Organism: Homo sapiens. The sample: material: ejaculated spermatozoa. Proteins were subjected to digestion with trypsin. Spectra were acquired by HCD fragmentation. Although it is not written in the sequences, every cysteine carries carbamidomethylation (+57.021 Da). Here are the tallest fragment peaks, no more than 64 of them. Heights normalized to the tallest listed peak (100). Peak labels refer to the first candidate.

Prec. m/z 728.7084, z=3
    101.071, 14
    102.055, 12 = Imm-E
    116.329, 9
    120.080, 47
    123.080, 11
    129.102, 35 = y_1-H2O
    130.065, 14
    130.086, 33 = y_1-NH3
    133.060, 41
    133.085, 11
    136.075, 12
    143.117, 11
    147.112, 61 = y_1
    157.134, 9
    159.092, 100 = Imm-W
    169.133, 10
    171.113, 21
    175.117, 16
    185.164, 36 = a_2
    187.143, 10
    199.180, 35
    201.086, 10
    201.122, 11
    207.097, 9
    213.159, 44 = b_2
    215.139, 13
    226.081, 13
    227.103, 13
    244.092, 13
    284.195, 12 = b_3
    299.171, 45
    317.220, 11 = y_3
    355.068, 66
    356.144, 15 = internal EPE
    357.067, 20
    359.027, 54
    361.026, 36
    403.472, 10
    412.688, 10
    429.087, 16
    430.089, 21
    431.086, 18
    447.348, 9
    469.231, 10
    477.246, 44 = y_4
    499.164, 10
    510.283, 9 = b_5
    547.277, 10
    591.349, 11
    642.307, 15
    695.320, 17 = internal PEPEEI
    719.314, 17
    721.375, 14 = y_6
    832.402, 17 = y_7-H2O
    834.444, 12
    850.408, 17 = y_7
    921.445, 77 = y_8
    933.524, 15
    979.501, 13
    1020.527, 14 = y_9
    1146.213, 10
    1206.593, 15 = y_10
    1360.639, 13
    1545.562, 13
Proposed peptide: VLAPEPEEIWVAEMLCGLK (very strong, 99%)
Theoretical neutral mass: 2183.1006 Da
Precursor mass error: +1.2 ppm
Matched intensity: 42%
Neutral mass: 2183.103 Da
Order not shown by the fragments: V1-L2, P4-E5, P6-I9, M14-L15, G17-L18